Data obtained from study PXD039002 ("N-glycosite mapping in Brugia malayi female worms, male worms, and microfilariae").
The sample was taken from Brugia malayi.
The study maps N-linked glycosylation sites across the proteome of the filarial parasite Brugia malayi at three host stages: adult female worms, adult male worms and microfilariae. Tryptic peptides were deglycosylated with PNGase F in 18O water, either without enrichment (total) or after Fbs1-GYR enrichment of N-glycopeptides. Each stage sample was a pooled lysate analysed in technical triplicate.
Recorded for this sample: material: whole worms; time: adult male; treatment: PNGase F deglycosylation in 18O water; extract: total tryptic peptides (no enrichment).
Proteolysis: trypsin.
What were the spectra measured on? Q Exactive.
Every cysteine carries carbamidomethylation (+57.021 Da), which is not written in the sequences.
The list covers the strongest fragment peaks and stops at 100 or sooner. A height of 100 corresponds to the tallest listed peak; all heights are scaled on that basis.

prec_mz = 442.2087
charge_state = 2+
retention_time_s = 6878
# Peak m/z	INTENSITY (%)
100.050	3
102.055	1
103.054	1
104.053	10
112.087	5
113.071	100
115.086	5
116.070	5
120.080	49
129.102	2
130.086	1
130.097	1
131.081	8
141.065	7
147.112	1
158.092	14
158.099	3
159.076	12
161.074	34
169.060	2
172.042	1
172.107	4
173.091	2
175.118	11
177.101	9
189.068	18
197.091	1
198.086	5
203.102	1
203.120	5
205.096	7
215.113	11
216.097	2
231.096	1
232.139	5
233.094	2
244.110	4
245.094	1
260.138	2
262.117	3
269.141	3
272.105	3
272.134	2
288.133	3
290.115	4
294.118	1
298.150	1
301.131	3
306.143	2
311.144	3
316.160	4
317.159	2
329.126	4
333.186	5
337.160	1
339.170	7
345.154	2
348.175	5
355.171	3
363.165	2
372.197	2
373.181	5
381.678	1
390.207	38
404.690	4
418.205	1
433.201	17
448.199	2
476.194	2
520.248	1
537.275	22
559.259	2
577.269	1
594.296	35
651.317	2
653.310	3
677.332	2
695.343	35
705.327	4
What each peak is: 175.12 (y1); 232.14 (y2); 333.19 (y3); 390.21 (y4); 537.28 (y5); 269.14 (y5(2+)); 594.30 (y6); 695.34 (y7); 348.18 (y7(2+)); 189.07 (b2); 290.12 (b3); 158.09 (y1-NH3); 215.11 (y2-NH3); 316.16 (y3-NH3); 372.20 (y4-H2O); 373.18 (y4-NH3); 520.25 (y5-NH3); 260.14 (y5-H2O(2+)); 577.27 (y6-NH3); 677.33 (y7-H2O); 339.17 (y7-H2O(2+)); 404.69 (y8-H2O(2+)); 272.11 (b3-H2O); 329.13 (b4-H2O); 476.19 (b5-H2O); 161.07 (a2); 262.12 (a3); 433.20 (precursor-H2O(2+)); 131.08 (TG-CO internal); 141.07 (TG-H2O internal); 159.08 (TG internal); 177.10 (GF-CO internal); 198.09 (GTG-H2O internal); 205.10 (GF internal); 216.10 (GTG internal); 233.09 (MT internal); 288.13 (TGF-H2O internal); 306.14 (TGF internal); 363.17 (TGFG internal); 104.05 (immonium M); 112.09 (immonium R-NH3); 120.08 (immonium F)
Plausible peptides:
- GMTGFGTGR (prob. 99%)
Precursor mass error: +1.2 ppm
Explained intensity: 70%
Bond coverage: 7 of 8
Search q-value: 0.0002
Protein: BMA-UNC-87, isoform b (Bma-unc-87, A0A5S6PJF5)
Species: Brugia malayi